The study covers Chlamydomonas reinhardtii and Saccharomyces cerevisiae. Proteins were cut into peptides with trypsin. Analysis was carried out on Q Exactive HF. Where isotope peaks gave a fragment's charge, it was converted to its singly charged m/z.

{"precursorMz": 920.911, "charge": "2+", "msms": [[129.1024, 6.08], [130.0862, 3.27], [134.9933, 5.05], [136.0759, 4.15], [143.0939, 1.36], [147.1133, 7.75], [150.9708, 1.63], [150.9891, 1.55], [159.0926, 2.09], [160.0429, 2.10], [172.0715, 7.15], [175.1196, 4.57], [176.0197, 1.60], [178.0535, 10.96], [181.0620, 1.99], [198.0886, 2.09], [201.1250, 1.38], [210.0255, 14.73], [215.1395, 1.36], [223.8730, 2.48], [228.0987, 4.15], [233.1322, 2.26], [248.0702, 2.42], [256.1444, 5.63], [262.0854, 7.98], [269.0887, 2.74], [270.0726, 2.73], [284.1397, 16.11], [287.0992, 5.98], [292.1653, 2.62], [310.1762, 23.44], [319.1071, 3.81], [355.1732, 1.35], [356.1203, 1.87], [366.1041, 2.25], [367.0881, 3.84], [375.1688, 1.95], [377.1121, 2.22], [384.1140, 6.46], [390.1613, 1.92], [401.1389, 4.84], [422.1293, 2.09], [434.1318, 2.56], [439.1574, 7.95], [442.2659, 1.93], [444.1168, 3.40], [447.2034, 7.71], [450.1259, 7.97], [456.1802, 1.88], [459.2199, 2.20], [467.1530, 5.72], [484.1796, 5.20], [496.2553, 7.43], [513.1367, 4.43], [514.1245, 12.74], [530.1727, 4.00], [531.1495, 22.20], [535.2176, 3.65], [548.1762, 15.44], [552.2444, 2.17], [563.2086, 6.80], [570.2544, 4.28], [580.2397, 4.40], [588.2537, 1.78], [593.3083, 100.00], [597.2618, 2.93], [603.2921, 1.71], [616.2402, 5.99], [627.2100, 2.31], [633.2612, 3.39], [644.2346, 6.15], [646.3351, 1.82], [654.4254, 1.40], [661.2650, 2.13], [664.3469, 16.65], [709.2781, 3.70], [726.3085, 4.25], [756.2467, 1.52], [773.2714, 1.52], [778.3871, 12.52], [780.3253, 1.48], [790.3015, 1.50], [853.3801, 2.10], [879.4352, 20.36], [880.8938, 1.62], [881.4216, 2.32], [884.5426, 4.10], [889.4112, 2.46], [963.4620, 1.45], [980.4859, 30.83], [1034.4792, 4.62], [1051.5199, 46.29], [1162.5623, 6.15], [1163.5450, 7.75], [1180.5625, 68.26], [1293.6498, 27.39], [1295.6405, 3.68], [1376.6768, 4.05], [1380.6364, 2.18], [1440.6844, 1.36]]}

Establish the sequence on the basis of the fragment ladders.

The precursor appears at m/z 920.911 with charge 2+; its neutral mass is 1839.807 Da.

y ions in order from the C-terminus, measured from water plus a proton (19.018):
y1 147.1133: +128.0955 = K
y2 310.1762: +163.0629 = Y
y3 496.2553: +186.0791 = W
y4 593.3083: +97.0530 = P
y5 664.3469: +71.0386 = A
y6 778.3871: +114.0402 = N
y7 879.4352: +101.0481 = T
y8 980.4859: +101.0507 = T
y9 1051.5199: +71.0340 = A
y10 1180.5625: +129.0426 = E
y11 1293.6498: +113.0873 = L/I
y12 1440.6844: +147.0346 = M(+15.99)
Intact peptide (MH+) less the final y ion: 400.13 = an unassigned stretch

The b-ion series, read from the N-terminus, with a start of 1.007 (one proton):
b2 172.0715: +171.0642 = tentatively G + N, order unknown
b3 287.0992: +115.0277 = D
b4 401.1389: +114.0397 = N
b5 548.1762: +147.0373 = M(+15.99)
b6 661.2650: +113.0888 = L/I
b7 790.3015: +129.0365 = E

Result: [171.0642]DNM[Oxidation]LEATTNAPWYK, incomplete where a mass is shown. Read L as L or I.

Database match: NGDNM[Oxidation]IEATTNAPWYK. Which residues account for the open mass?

171.0642 = NG (calculated 171.064)
Total: 1839.810 Da calculated, 1839.807 Da from the precursor.

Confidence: 99%
Annotated peaks: y1 (147.1133), y2 (310.1762), y3 (496.2553), y4 (593.3083), y5 (664.3469), y6 (778.3871), y7 (879.4352), y8 (980.4859), y9 (1051.5199), y10 (1180.5625), y11 (1293.6498), y12 (1440.6844), b2 (172.0715), b3 (287.0992), b4 (401.1389), b5 (548.1762), b6 (661.2650), b7 (790.3015), y1-H2O (129.1024), y1-NH3 (130.0862), y2-H2O (292.1653), y8-NH3 (963.4620), y10-H2O (1162.5623), y10-NH3 (1163.5450), y12-CH4SO (1376.6768), b3-H2O (269.0887), b3-NH3 (270.0726), b4-NH3 (384.1140), b5-CH4SO (484.1796), b5-NH3 (531.1495), b6-CH4SO (597.2618), b6-NH3 (644.2346), b7-CH4SO (726.3085), b7-NH3 (773.2714), int. PW-CO (256.1444), int. NM[Oxidation] (262.0854), int. PW (284.1397), int. NM[Oxidation]I (375.1688), int. DNM[Oxidation] (377.1121), int. GDNM[Oxidation] (434.1318), int. PWY (447.2034), Y immonium (136.0759), W immonium (159.0926)